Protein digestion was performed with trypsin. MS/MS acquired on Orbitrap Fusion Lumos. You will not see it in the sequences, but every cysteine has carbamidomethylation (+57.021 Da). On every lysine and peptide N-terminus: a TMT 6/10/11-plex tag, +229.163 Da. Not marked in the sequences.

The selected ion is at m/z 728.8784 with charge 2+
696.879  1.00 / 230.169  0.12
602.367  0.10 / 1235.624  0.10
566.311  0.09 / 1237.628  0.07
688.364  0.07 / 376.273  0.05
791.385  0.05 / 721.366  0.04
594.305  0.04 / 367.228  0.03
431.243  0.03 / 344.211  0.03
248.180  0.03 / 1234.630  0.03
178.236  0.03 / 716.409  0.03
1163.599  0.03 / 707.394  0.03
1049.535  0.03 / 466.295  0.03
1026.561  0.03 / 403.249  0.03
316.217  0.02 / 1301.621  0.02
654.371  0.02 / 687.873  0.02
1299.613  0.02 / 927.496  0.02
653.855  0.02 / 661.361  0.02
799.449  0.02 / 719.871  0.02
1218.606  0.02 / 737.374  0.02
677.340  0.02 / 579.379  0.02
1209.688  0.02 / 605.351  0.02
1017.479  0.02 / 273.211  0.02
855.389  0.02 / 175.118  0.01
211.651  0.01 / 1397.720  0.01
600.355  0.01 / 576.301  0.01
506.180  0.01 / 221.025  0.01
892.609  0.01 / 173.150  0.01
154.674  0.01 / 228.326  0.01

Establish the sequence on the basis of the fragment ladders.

Neutral precursor mass: 1455.742 Da, from m/z 728.8784 at charge 2+.

y ions, from the C-terminus, starting at water plus a proton (19.018):
y1 376.273: +357.255 = K(+229.16)
y3 602.367: +226.094 = possibly E + P
y4 716.409: +114.042 = N
Step from the final y ion to the whole peptide (MH+): 740.34 = an unresolved gap

With a proton (1.007) as the starting point, the b ladder from the N-terminus reads:
b1 344.211: +343.204 = N with the terminal +229.16
b2 431.243: +87.032 = S
b3 594.305: +163.062 = Y
b5 855.389: +261.084 = possibly C(+57.02) + T, or M(+15.99) + N
Last b ion to MH+ minus water: 583.35 = an unresolved gap

Joining the ladders at b 594.305 and y 716.409: 147.04 = M(+15.99)

Result: NSYM[Oxidation]N[226.094 Da]K, incomplete where a mass is shown.

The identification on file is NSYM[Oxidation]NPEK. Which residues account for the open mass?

- PE: calculated 226.095, observed 226.094
The peptide's calculated mass is 1455.743 Da.

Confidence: confident, 99%
Ions assigned: {"230.17": "whole tag", "316.22": "a1", "344.21": "b1", "376.27": "y1", "403.25": "a2", "431.24": "b2", "566.31": "a3", "594.31": "b3", "602.37": "y3", "677.34": "b4-CH4SO", "696.88": "prec-CH4SO++", "716.41": "y4", "719.87": "prec-H2O++", "791.39": "b5-CH4SO", "799.45": "y5-CH4SO", "855.39": "b5", "1017.48": "b7-CH4SO", "1049.54": "y7-CH4SO"}